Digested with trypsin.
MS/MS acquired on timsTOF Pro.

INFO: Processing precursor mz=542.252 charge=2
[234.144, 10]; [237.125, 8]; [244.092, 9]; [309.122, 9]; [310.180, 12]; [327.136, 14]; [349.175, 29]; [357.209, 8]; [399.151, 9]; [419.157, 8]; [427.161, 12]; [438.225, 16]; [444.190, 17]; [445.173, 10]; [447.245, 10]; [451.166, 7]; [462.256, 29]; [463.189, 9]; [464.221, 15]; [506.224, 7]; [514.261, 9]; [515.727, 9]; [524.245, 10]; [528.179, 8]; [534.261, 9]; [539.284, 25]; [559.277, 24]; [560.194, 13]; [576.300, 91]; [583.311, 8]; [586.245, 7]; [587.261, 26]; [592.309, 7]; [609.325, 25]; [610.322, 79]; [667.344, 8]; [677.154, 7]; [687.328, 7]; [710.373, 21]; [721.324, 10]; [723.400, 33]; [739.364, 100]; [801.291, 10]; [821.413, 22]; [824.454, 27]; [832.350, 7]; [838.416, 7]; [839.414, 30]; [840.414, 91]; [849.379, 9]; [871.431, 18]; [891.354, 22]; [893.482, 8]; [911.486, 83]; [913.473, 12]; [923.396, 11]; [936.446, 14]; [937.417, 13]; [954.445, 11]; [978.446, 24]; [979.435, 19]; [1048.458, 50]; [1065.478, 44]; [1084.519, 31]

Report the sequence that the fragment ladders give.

The precursor at m/z 542.252, charge 2+, has a neutral mass of 1082.489 Da.

y series, reading in from the C-terminus, initial value water plus a proton (19.018):
y2 234.144: +215.126 = maybe K + S; order not shown
y3 349.175: +115.031 = D
y4 462.256: +113.081 = L/I
y5 576.300: +114.044 = N
y6 739.364: +163.064 = Y
y7 840.414: +101.050 = T
y8 954.445: +114.031 = N
MH+ exceeds the last y ion by 129.05, corresponding to E

So far the sequence reads ENTYNLD[215.126 Da], with masses in place of the unread parts. Leu and Ile weigh the same, so both are written L.

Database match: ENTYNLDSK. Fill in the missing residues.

The gap of 215.126 is SK, calculated 215.127.
The whole peptide comes to 1082.488 Da, against 1082.489 measured.

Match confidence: confident
Fragment annotation:
m/z 234.14: y2
m/z 244.09: b2
m/z 327.14: b3-H2O
m/z 349.18: y3
m/z 462.26: y4
m/z 506.22: internal-YNLD
m/z 559.28: y5-NH3
m/z 576.30: y5
m/z 739.36: y6
m/z 832.35: b7-H2O
m/z 840.41: y7
m/z 936.45: y8-H2O
m/z 937.42: y8-NH3
m/z 954.45: y8